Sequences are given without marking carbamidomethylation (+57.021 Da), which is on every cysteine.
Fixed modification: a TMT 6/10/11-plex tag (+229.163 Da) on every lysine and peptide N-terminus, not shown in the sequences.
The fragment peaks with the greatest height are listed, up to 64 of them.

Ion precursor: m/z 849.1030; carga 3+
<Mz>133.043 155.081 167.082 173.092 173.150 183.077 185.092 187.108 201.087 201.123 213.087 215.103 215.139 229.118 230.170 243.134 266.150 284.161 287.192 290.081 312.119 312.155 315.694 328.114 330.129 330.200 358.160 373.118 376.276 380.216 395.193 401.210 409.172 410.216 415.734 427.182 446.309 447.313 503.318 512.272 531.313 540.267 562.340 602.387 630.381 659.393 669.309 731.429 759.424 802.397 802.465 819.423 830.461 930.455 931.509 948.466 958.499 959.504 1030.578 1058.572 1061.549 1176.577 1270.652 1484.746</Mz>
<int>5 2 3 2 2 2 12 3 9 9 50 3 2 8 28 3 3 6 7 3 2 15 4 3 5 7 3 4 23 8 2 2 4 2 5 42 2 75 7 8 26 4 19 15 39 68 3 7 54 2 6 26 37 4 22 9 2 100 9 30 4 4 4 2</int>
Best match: GPFVEAEVPDVDLECPDAK
Assignment confidence: very strong
Next best: -
Calculated monoisotopic mass: 2544.2824 Da
Error: +1.9 ppm
Cleavages seen: 16 of 18
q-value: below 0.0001
Species: Homo sapiens
Observed mass: 2544.287 Da
Stretches of unproven order: P2-F3, P9-D10
Ion assignments: 133.043 [immonium C(cam)]; 173.092 [EA-28 internal]; 183.077 [EA-18 internal]; 185.092 [PD-28 internal]; 187.108 [DV-28 internal]; 201.087 [EA internal]; 201.123 [VE-28 internal]; 213.087 [PD internal]; 215.103 [DV internal]; 215.139 [LE-28 internal]; 229.118 [VE internal]; 230.170 [tag ion]; 243.134 [LE internal]; 287.192 [b1]; 290.081 [EC internal]; 312.119 [EAE-18 internal]; 312.155 [VPD internal]; 330.129 [EAE internal]; 330.200 [y4(2+)]; 358.160 [DLE internal]; 373.118 [CPD internal]; 376.276 [y1]; 401.210 [y5-18(2+)]; 410.216 [y5(2+)]; 427.182 [PDVD internal]; 447.313 [y2]; 503.318 [a3]; 531.313 [b3]; 540.267 [PDVDL internal]; 562.340 [y3]; 602.387 [a4]; 630.381 [b4]; 659.393 [y4]; 669.309 [PDVDLE internal]; 731.429 [a5]; 759.424 [b5]; 802.397 [y5-17]; 802.465 [a6]; 819.423 [y5]; 830.461 [b6]; 930.455 [y6-18]; 931.509 [a7]; 948.466 [y6]; 959.504 [b7]; 1030.578 [a8]; 1058.572 [b8]; 1061.549 [y7]; 1176.577 [y8]; 1270.652 [b10]; 1484.746 [b12]

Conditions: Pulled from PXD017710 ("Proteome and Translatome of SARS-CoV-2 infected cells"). Sample: Homo sapiens. Recorded for this sample: run type: fraction series; material: cells; fraction: 2. Protease used: trypsin. Recorded with HCD fragmentation (instrument: Q Exactive HF).